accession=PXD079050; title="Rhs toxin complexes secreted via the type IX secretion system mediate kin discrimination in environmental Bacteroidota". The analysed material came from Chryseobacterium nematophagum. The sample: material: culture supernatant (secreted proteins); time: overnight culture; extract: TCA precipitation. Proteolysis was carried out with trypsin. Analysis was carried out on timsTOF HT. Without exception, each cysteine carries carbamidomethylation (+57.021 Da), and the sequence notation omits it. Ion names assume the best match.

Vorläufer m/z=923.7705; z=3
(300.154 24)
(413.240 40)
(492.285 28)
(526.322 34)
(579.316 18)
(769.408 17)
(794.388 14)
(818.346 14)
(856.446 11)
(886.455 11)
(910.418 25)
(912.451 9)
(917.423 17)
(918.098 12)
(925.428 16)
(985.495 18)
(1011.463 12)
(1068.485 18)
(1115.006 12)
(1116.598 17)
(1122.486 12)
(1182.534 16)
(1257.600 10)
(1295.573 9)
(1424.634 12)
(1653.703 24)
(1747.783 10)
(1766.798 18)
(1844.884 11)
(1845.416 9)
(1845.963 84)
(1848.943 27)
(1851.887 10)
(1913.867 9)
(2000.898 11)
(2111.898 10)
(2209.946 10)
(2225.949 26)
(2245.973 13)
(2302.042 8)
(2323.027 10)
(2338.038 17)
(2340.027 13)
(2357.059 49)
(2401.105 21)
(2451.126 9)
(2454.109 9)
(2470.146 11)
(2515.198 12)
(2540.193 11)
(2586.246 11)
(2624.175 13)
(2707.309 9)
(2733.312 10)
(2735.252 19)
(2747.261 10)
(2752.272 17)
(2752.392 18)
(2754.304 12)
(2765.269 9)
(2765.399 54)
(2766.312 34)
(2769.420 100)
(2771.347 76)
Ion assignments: 492.285 = y4; 579.316 = y5; 910.418 = y8; 1011.463 = y9; 1068.485 = y10; 1182.534 = y11; 1424.634 = y13; 1653.703 = y15; 1766.798 = y16; 1913.867 = y17; 2000.898 = y18; 1122.486 = y20^2; 2357.059 = y21; 2470.146 = y22; 300.154 = b3; 413.240 = b4; 526.322 = b5; 769.408 = b7; 856.446 = b8; 1116.598 = b10; 818.346 = y15-18^2; 2111.898 = y19-18; 2225.949 = y20-18; 2340.027 = y21-17; 985.495 = b9-18; 918.098 = precursor-17^3
Interpretation: DLALINESFINDQNNGTDDTSPTFK
Match probability: 0.99
Mods: none | Monoisotopic mass: 2768.2777 Da | Explained intensity: 40% | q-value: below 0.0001 | Protein: TraR/DksA family transcriptional regulator (D1631_04570, A0A3M7TCP6) | Protein positions: 30-54 | Protein's organism: Chryseobacterium nematophagum | Neutral mass: 2768.290 Da